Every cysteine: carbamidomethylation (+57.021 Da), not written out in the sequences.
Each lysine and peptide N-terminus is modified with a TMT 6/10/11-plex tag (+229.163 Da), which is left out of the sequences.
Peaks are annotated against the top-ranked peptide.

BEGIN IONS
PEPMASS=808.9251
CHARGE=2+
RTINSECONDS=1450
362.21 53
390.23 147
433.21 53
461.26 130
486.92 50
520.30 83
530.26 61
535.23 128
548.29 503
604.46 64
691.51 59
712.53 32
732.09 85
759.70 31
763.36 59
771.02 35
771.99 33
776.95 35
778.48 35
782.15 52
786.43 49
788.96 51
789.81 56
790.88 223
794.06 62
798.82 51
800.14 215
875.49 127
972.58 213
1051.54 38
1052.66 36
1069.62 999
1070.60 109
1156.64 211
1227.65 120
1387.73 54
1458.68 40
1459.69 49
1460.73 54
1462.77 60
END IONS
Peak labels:
604.46	y3 +NNK
691.51	y4 +S
778.48	y5 +S
875.49	y6 +P
972.58	y7 +P
486.92	y7^2+
1069.62	y8 +P
535.23	y8^2+
1156.64	y9 +S
1227.65	y10 +A
390.23	b1 +C
461.26	b2 +A
548.29	b3 +S
1051.54	y8-H2O
530.26	b3-H2O
362.21	a1
433.21	a2
520.30	a3
800.14	prec-H2O^2+
1070.60	y8 iso1
Top candidate: CASPPPSSNNK (confidence 99%)
Modified residues: only the fixed ones
Chemical formula: C62[13C]8H115N17[15N]2O22S
Calculated monoisotopic mass: 1615.8394 Da
Mass error: -2.3 ppm
Share of listed intensity explained: 75%
Protein's organism: Homo sapiens
Neutral mass: 1615.836 Da
Specificity: one end was not made by the enzyme

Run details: The biological source of the sample is Homo sapiens. Sample details: fraction: 18. Protease: trypsin. Spectra were recorded on Orbitrap Fusion Lumos using CID fragmentation. Fragment tolerance: 0.5 m/z.